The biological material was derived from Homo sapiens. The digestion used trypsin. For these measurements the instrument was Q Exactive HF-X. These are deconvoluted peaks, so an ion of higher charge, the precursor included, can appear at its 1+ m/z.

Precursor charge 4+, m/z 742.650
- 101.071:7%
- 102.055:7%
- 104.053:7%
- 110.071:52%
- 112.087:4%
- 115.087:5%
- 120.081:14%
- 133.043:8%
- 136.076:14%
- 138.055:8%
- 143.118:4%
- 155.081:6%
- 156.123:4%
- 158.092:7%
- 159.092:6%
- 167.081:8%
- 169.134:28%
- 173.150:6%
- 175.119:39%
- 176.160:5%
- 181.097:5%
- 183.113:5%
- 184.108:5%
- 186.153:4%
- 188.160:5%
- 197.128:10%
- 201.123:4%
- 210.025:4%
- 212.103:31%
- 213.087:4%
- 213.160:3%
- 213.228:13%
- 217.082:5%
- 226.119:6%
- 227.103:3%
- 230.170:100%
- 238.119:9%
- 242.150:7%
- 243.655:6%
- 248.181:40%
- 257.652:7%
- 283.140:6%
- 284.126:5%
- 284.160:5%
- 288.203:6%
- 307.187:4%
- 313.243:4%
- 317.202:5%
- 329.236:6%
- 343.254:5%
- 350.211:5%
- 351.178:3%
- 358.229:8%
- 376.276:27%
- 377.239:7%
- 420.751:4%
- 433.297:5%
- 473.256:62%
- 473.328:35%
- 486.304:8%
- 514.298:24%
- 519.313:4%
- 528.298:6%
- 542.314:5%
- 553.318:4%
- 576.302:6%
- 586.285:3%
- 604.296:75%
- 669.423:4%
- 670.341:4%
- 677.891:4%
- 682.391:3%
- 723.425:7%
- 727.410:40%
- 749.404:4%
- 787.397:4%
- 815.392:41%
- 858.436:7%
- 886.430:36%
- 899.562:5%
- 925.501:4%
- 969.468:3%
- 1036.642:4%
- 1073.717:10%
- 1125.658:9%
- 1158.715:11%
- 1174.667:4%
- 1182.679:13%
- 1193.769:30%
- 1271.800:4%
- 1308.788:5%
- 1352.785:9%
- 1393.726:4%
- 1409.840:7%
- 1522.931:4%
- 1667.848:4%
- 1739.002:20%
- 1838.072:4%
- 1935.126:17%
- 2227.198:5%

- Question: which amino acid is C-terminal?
  It is arginine (R).

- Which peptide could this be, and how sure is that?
  [TMT6plex]-QDMPNAM[Oxidation]PVSELTDK[TMT6plex]LGLQHLR 0.99

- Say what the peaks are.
  101.071 = Imm-Q | 102.055 = Imm-E | 104.053 = Imm-M | 110.071 = Imm-H | 112.087 = Imm-R-NH3 | 158.092 = y1-NH3 | 175.119 = y1 | 230.170 = whole tag | 283.140 = internal PNA | 284.160 = internal PVS | 288.203 = y2 | 358.229 = b1 | 473.256 = b2 | 553.318 = y4 | 576.302 = a3 | 586.285 = b3-H2O | 604.296 = b3 | 723.425 = y6 | 787.397 = a5 | 815.392 = b5 | 858.436 = a6 | 886.430 = b6 | 969.468 = b7-CH4SO | 1193.769 = y8 | 1308.788 = y9 | 1409.840 = y10 | 1522.931 = y11 | 1739.002 = y13 | 1838.072 = y14 | 1935.126 = y15

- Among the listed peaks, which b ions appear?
  b1, b2, b3, b5 and b6.

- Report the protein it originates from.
  ADP-ribosylation factor 5 (ARF5, P84085), residues 128 to 149.

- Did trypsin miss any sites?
  1 missed, following K15.

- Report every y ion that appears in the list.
  y1, y2, y4, y6, y8, y9, y10, y11, y13, y14 and y15.